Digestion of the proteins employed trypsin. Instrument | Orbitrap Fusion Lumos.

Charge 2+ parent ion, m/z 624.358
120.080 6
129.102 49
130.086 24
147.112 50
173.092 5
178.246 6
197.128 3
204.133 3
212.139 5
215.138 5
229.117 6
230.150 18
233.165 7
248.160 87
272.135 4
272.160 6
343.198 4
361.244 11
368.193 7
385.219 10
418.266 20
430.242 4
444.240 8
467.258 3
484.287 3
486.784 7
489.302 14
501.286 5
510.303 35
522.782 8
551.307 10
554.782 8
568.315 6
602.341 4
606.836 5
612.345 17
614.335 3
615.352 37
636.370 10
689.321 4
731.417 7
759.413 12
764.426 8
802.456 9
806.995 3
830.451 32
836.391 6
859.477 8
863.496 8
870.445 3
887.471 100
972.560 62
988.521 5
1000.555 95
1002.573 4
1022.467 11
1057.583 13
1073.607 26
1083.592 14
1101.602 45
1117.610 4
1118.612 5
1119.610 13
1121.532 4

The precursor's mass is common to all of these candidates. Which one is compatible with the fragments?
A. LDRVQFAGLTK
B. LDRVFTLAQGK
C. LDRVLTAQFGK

Choose A, LDRVQFAGLTK. Counting the matched b and y ions gives 20 for A, 10 for B and 10 for C.

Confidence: almost certain
Annotated peaks: imm F = 120.080; y1-H2O+ = 129.102; y1-NH3+ = 130.086; y1+ = 147.112; int(LT-H2O) = 197.128; int(LT) = 215.138; b2+ = 229.117; y2-H2O+ = 230.150; y2+ = 248.160; int(DR) = 272.135; int(GLT) = 272.160; int(AGLT) = 343.198; y3+ = 361.244; b3-NH3+ = 368.193; b3+ = 385.219; y4+ = 418.266; b8++ = 444.240; b4-NH3+ = 467.258; b4+ = 484.287; y5+ = 489.302; y9++ = 510.303; b10++ = 551.307; b5+ = 612.345; parent-H2O++ = 615.352; y6+ = 636.370; a6+ = 731.417; b6+ = 759.413; y7+ = 764.426; a7+ = 802.456; b7+ = 830.451; a8+ = 859.477; y8+ = 863.496; b8-NH3+ = 870.445; b8+ = 887.471; a9+ = 972.560; b9+ = 1000.555; y9-NH3+ = 1002.573; a10+ = 1073.607; b10-H2O+ = 1083.592; b10+ = 1101.602
Further peaks fit a co-eluting peptide: KVWFDADVNR, 2+, precursor 625.32. Ions: y6+ = 689.321; y7+ = 836.391; y8+ = 1022.467; y9+ = 1121.532